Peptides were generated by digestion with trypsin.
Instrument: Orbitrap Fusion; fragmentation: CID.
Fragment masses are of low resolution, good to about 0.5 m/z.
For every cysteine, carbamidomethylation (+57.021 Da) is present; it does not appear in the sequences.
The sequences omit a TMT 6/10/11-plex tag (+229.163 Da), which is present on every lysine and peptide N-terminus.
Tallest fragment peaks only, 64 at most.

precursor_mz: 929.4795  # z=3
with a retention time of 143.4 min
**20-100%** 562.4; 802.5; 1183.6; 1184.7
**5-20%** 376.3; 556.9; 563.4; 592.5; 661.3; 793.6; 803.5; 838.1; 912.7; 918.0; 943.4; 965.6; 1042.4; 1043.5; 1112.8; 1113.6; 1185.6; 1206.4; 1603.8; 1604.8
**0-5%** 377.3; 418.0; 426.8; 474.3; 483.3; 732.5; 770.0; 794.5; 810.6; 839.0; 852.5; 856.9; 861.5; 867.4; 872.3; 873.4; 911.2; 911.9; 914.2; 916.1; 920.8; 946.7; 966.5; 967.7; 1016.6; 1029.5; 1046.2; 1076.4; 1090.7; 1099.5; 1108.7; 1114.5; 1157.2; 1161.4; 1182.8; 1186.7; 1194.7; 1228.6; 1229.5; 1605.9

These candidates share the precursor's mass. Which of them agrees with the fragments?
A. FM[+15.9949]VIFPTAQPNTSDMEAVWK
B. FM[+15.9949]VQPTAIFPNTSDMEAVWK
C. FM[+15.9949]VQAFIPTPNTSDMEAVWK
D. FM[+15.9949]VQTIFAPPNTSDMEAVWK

The peptide is FM[+15.9949]VQTIFAPPNTSDMEAVWK (D). Count the b and y ions that match: 7 for A, 7 for B, 8 for C and 15 for D.

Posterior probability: 99%
Marked peaks: y1 at 376.3, y2 at 562.4, y3 at 661.3, y4 at 732.5, y5 at 861.5, y8 at 1194.7, y12 at 1603.8, y12++ at 802.5, y13++ at 838.1, b5 at 852.5, b6 at 965.6, b7++ at 556.9, b8 at 1183.6, b8++ at 592.5, b19++ at 1206.4, b7 or b18++ at 1112.8, y2 M+1 at 563.4, b6 M+1 at 966.5, b8 M+1 at 1184.7, y12 M+1 at 1604.8